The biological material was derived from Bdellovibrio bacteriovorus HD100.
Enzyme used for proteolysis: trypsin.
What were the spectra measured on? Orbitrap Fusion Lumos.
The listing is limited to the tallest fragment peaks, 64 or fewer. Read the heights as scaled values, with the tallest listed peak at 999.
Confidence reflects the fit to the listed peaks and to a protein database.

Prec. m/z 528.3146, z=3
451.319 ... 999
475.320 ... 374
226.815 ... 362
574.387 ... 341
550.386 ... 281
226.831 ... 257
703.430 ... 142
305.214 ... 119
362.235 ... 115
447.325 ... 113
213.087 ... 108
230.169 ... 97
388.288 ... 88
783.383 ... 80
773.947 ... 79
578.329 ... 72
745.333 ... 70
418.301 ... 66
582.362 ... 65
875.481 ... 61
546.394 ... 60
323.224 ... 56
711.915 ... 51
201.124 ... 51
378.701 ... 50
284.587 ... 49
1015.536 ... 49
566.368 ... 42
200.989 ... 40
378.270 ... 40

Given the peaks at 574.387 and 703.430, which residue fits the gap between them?
For a gap of 129.043, the match is glutamate (E), with residue mass 129.043.

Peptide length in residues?
A total of 10 residues.

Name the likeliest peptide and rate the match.
  [TMTpro]-GIVEGDGTVK[TMTpro] - very strong

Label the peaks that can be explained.
451.319 = y1; 475.320 = b2; 574.387 = b3; 550.386 = y2; 703.430 = b4; 305.214 = cleaved tag; 362.235 = b1; 447.325 = a2; 875.481 = b6; 546.394 = a3; 201.124 = int(TV); 1015.536 = b8-H2O

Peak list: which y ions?
y1 and y2.